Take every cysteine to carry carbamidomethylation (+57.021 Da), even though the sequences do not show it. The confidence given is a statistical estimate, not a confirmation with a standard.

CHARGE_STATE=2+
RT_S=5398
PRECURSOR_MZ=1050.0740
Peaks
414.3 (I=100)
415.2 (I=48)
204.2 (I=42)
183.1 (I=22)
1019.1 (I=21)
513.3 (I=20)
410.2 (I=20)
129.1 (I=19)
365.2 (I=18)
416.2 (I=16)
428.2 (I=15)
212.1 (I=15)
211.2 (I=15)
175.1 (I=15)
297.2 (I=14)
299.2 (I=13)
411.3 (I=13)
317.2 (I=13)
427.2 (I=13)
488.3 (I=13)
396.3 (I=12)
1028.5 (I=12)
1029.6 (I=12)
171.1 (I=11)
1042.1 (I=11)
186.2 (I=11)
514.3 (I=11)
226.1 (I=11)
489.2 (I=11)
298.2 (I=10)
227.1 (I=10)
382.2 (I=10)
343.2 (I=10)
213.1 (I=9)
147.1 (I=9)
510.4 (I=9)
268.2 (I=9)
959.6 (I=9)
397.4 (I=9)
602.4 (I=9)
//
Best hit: KGLQPLYDILENSDVPIGK
Assignment confidence: near certain, 99%
PTMs: none | Error: +1.2 ppm | Bond coverage: 9 of 18 | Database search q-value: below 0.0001
Annotation:
147.1  y1 +K
204.2  y2 +G
317.2  y3 +I
414.3  y4 +P
513.3  y5 +V
186.2  b2 +KG
299.2  b3 +L
427.2  b4 +Q
1028.5  b9
129.1  y1-H2O
396.3  y4-H2O
410.2  b4-NH3

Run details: Sampled organism(s): Salmonella phage SPN3US. Experimental condition: material: cells; medium: M9CA medium with glucose. The peptides come from proteins digested with trypsin. Recorded on Orbitrap Fusion Lumos. Expect fragment mass errors of up to 0.5 m/z.